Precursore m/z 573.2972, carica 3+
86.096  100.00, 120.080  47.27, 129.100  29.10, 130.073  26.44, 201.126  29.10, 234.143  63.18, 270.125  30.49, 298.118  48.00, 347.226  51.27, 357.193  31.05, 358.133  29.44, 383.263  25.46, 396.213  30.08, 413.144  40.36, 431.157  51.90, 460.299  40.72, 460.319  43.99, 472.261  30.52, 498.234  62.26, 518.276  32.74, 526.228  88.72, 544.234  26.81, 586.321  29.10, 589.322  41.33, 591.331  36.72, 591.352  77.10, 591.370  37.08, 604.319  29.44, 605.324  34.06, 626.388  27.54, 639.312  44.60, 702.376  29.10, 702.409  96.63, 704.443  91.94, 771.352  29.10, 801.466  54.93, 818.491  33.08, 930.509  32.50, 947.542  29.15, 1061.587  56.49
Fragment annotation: 86.096 [imm L/I], 234.143 [y2], 298.118 [b2-18], 347.226 [y3], 413.144 [b3-18], 431.157 [b3], 460.319 [y4], 472.261 [internal-NIML], 526.228 [b4-18], 544.234 [b4], 591.352 [y5], 639.312 [b5-18], 704.443 [y6], 771.352 [b6], 801.466 [y7-17], 818.491 [y7], 930.509 [y8-17], 947.542 [y8], 1061.587 [y9]
Interpretation: EWDLLNENIMLLSK, very high, 99%
Modified residues: none | Chemical formula: C77H124N18O24S | Monoisotopic mass: 1716.8757 Da | Bonds covered: 10 of 13 | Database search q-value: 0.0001 | Protein match: 26S proteasome non-ATPase regulatory subunit 12 (PSMD12, O00232) | Residues: 79-92 | Organism: Homo sapiens | Neutral mass: 1716.870 Da

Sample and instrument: The sample comes from Homo sapiens. iPSC protein digest analysed without prefractionation on a two-meter monolithic silica C18 capillary column coupled to a TripleTOF 5600; data searched with ProteinPilot, X!Tandem and Comet against UniProt/Swiss-Prot human. Experimental condition: strain: 414C2 induced pluripotent stem cell line; material: cells. Digestion of the proteins employed trypsin. These spectra were measured on TripleTOF 5600.